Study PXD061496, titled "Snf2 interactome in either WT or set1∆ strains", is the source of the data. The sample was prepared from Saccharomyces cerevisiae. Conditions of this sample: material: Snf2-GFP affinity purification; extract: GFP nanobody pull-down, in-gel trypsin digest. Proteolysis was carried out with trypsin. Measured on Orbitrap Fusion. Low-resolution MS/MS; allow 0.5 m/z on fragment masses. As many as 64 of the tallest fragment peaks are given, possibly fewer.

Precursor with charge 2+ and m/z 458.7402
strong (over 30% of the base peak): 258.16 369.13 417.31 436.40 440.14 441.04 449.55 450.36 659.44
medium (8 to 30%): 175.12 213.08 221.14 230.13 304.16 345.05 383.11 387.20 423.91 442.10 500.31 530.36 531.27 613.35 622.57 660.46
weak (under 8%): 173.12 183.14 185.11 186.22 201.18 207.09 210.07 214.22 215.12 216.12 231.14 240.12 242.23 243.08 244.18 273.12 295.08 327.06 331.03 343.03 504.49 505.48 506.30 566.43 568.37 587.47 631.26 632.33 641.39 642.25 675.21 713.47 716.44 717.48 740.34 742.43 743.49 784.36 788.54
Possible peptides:
1) AE[+57.0215]EILER (confidence 50%)
2) [+57.0215]-AEEILER (confidence 35%)
3) something unlisted (confidence 15%)
Precursor neutral mass: 915.466 Da
What each peak is (top candidate):
m/z 175.12: y1
m/z 230.13: a2
m/z 240.12: b2-H2O
m/z 258.16: b2
m/z 304.16: y2
m/z 369.13: b3-H2O
m/z 387.20: b3
m/z 417.31: y3
m/z 449.55: p-H2O 2+
m/z 500.31: b4
m/z 530.36: y4
m/z 531.27: y4 isotope
m/z 613.35: b5
m/z 641.39: y5-H2O
m/z 659.44: y5
m/z 660.46: y5 isotope
m/z 742.43: b6
m/z 743.49: b6 isotope